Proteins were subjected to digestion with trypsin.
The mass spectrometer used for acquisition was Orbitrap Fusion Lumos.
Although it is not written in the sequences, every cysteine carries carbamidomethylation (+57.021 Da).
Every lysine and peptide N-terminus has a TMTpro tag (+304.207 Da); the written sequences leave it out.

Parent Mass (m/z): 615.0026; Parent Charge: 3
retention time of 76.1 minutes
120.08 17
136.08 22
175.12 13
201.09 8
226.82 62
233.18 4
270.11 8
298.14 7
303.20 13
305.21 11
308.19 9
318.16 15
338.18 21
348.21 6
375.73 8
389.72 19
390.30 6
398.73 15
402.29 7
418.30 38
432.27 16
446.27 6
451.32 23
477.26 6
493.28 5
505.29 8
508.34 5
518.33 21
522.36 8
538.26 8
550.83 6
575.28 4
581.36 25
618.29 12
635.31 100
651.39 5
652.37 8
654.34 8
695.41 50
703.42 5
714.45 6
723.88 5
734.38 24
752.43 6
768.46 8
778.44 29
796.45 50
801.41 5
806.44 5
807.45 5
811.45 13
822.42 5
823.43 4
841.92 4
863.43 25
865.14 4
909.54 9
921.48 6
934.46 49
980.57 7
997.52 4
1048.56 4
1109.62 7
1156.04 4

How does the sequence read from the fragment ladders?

Neutral mass 1841.986 Da (precursor m/z 615.0026, 3+).

y series, reading in from the C-terminus, initial value water plus a proton (19.018):
y1 175.12: +156.10 = R
y2 338.18: +163.06 = Y
y4 538.26: +200.08 = perhaps A + E (order unknown)
y5 635.31: +97.05 = P
y6 734.38: +99.07 = V
y7 863.43: +129.05 = E
y8 934.46: +71.03 = A
The whole peptide (MH+) lies 908.53 above the last y ion, matching a stretch that the mass alone does not identify

b-ion ladder, read starting at the N-terminus, from a single proton (1.007):
b1 418.30: +417.29 = L/I with the terminal +304.21
b2 581.36: +163.06 = Y
b3 695.41: +114.05 = N
b4 796.45: +101.04 = T
b5 909.54: +113.09 = L/I
b6 980.57: +71.03 = A
b7 1109.62: +129.05 = E

Together the steps give LYNTLAEVP[200.08]YR, with each open stretch written as its mass. Any L could be I.

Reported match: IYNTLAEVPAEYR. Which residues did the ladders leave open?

200.08 = AE (calculated 200.080)
Its calculated mass is 1841.985 Da, and the precursor gives 1841.986.

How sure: confident
Identified fragments: 635.31 -> y5, 695.41 -> b3, 796.45 -> b4, 934.46 -> y8, 418.30 -> b1, 778.44 -> b4-H2O, 863.43 -> y7, 581.36 -> b2, 734.38 -> y6, 136.08 -> imm(Y), 338.18 -> y2, 318.16 -> y5 2+, 175.12 -> y1, 618.29 -> y5-NH3, 305.21 -> intact tag, 909.54 -> b5, 768.46 -> a4, 201.09 -> internal AE, 538.26 -> y4, 298.14 -> internal PAE, 1109.62 -> b7, 980.57 -> b6, 390.30 -> a1